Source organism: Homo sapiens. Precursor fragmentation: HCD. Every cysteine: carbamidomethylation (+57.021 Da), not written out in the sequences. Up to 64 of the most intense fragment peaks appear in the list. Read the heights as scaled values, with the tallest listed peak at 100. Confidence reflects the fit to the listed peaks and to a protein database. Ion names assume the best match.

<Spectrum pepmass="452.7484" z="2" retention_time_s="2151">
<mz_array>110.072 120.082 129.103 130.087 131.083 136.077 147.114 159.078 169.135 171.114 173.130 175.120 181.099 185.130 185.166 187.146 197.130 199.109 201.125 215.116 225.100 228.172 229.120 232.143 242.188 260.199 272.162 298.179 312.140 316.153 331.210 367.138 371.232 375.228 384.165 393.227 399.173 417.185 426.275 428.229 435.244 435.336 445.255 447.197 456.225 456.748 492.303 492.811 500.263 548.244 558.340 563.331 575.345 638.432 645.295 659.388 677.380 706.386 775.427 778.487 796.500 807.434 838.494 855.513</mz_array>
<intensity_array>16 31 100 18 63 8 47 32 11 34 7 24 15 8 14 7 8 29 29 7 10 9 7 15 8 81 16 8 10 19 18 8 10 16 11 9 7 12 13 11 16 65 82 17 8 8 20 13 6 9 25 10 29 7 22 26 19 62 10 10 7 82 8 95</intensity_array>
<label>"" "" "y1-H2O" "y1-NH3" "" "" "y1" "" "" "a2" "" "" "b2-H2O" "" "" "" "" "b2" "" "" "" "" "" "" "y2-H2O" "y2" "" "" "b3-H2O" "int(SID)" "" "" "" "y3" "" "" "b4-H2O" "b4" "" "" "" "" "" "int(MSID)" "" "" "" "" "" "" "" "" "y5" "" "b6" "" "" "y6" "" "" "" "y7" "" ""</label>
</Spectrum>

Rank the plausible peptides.
* PTMSIDLK [confident, 99%]

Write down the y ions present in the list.
y1, y2, y3, y5, y6 and y7.

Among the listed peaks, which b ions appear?
b2, b4 and b6.

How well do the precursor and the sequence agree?
Since the calculated m/z is 452.7441, the error works out to +9.6 ppm.